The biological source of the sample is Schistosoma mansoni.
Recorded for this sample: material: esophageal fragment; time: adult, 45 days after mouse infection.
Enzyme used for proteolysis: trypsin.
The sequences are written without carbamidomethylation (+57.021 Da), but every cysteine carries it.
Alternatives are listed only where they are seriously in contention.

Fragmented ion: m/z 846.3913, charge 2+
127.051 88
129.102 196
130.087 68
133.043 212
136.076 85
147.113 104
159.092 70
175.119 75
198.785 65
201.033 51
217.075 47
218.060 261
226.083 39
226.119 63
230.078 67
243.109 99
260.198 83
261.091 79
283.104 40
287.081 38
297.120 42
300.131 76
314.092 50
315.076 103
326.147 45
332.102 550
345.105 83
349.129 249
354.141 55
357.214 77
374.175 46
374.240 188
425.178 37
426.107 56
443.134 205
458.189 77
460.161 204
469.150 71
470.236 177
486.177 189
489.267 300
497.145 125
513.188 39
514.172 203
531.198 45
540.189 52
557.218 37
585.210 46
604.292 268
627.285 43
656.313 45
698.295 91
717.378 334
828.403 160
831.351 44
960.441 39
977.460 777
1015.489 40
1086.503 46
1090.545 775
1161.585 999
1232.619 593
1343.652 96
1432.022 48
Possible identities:
* CGNQAALMELDDNLK (0.99)
Mods: only the fixed ones
Formula: C68H114N20O26S2
Calculated mass: 1690.7655 Da
Precursor mass error: +1.5 ppm
Intensity explained: 79%
Taxon: Schistosoma mansoni
Stretches of unproven order: C1-G2, M8-E9
Fragment assignments: y1-H2O 129.102, y1-NH3 130.087, a1 133.043, y1 147.113, b2 218.060, int DN 230.078, int NQ 243.109, y2 260.198, int ME 261.091, int GNQ 300.131, b3-H2O 314.092, b3-NH3 315.076, b3 332.102, int DDN 345.105, y3-NH3 357.214, int LME 374.175, y3 374.240, b4-NH3 443.134, int LDDN 458.189, b4 460.161, y4 489.267, b5-H2O 513.188, b5-NH3 514.172, b5 531.198, b6-NH3 585.210, y5 604.292, b7-NH3 698.295, y6 717.378, y7-H2O 828.403, y8-NH3 960.441, y8 977.460, y9 1090.545, y10 1161.585, y11 1232.619, y12-NH3 1343.652